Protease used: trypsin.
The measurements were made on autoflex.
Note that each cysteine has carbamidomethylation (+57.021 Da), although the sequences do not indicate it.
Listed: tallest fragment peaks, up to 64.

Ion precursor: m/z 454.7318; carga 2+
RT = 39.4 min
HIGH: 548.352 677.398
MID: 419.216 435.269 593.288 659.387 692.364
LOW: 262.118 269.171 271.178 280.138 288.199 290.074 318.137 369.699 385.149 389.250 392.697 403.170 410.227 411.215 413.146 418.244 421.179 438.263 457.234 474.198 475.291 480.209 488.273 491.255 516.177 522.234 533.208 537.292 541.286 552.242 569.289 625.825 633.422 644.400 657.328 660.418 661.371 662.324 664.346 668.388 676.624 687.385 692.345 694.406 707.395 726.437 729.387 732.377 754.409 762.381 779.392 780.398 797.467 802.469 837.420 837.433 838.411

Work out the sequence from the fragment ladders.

With a charge of 2+, the precursor at m/z 454.7318 amounts to 907.449 Da as a neutral molecule.

y series from the C-terminal end, starting value H2O + H+ (19.018):
y2 288.199: +269.181 = possibly L/I + R
y3 435.269: +147.070 = F
y4 548.352: +113.083 = L/I
y5 677.398: +129.046 = E
y6 837.433: +160.035 = C(+57.02)
From the end of the y ladder to the whole peptide (MH+): 71.02 = A

These steps get as far as ACELF[269.181 Da], leaving the gaps open. L is written for L/I.

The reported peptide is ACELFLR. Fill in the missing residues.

269.181 Da is LR, whose residues add up to 269.185.
The whole peptide comes to 907.459 Da, against 907.449 measured.

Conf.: 99%
Interpreted peaks: 271.178 -> y(2)-NH3+, 288.199 -> y(2)+, 418.244 -> y(3)-NH3+, 419.216 -> y(6)++, 435.269 -> y(3)+, 474.198 -> b(4)+, 548.352 -> y(4)+, 659.387 -> y(5)-H2O+, 677.398 -> y(5)+, 837.433 -> y(6)+